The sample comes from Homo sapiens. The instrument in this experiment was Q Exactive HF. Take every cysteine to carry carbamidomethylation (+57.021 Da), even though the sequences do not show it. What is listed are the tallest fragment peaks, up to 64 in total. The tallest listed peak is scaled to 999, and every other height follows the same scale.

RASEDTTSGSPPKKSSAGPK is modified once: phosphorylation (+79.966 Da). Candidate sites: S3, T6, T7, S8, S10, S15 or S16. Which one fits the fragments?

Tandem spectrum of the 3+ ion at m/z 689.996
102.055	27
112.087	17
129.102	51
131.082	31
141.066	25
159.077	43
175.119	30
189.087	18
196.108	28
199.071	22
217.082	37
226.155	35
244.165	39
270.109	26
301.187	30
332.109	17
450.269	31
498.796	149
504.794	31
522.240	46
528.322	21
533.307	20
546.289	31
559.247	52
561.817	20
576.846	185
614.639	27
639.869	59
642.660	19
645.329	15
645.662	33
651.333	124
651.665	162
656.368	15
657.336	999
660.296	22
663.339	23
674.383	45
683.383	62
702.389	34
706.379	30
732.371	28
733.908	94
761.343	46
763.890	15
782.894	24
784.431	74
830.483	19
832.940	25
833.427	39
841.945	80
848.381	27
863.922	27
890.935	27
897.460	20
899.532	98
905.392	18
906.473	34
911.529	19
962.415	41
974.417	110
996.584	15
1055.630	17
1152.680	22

Checked against b8 at 848.381 and b9 at 905.392: S10 fits, no fit for S8. b7 at 761.343, b8 at 848.381 and b9 at 905.392 will fit S10 but will not fit T7. S10 accounts for b6 at 660.296, b7 at 761.343 and b8 at 848.381, which T6 cannot do. The modification is placed on S10, which gives RASEDTTSGS(ph)PPKKSSAGPK.

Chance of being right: 99%
Peak assignments: Imm-E = 102.055 | Imm-R-NH3 = 112.087 | y1-H2O = 129.102 | int AS-CO = 131.082 | int AS-H2O = 141.066 | int AS = 159.077 | int TS = 189.087 | int SE-H2O = 199.071 | int SE = 217.082 | y2-H2O = 226.155 | y2 = 244.165 | y3 = 301.187 | int SED = 332.109 | y9++ = 450.269 | y10++ = 498.796 | int PKKSS = 528.322 | y11-H3PO4++ = 533.307 | y6 = 546.289 | b5 = 559.247 | y12-H3PO4++ = 561.817 | y7-H2O = 656.368 | p-H3PO4+++ = 657.336 | b6 = 660.296 | y7 = 674.383 | y15-H3PO4++ = 706.379 | b7 = 761.343 | y16-H3PO4++ = 763.890 | b8 = 848.381 | b18-H3PO4++ = 863.922 | y9 = 899.532 | b9 = 905.392 | b10-H3PO4 = 974.417 | y10 = 996.584